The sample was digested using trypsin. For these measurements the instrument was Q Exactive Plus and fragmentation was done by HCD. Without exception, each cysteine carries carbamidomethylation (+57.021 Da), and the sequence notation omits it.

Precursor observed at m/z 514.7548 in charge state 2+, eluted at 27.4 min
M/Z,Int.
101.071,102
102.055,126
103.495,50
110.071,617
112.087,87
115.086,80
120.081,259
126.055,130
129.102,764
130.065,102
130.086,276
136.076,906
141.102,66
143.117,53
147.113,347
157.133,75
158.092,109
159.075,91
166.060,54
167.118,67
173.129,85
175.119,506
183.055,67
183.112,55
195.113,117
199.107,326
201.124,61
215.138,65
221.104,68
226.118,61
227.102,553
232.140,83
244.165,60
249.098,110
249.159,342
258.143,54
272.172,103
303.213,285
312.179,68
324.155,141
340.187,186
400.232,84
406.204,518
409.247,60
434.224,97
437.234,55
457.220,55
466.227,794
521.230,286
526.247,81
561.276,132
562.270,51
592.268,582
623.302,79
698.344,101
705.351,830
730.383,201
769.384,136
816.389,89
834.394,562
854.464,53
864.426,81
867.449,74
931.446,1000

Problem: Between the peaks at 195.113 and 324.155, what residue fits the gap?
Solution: The gap amounts to 129.042; the matching residue is glutamate (E) at residue mass 129.043.

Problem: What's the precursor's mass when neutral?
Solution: The value is 1027.495 Da, the product of (m/z − 1.00728) and 2.

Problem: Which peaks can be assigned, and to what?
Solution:
y(1)	175.119
y(2)	232.140
y(4)	406.204
y(5)	521.230
y(6)	592.268
y(7)	705.351
y(8)	834.394
y(9)	931.446
y(9)^2+	466.227
b(2)	195.113
b(3)	324.155
b(6)	623.302
y(1)-NH3	158.092
y(8)-H2O	816.389
y(9)-H2O^2+	457.220
a(2)	167.118
internal PE-CO	199.107
internal PE	227.102
internal PEL	340.187
internal PELAD	526.247
imm. E	102.055
imm. R-NH3	112.087

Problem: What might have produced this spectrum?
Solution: PPELADSSGR
Conf.: 99%

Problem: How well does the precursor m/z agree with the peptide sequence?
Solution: Calc. m/z 514.7540, error +1.6 ppm.

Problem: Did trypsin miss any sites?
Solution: None.

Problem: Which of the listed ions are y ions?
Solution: y1, y2, y4, y5, y6, y7, y8 and y9.

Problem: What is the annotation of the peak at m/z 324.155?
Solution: Ion b(3) is the peak at m/z 324.155: the first 3 residues (PPE), charge 1+.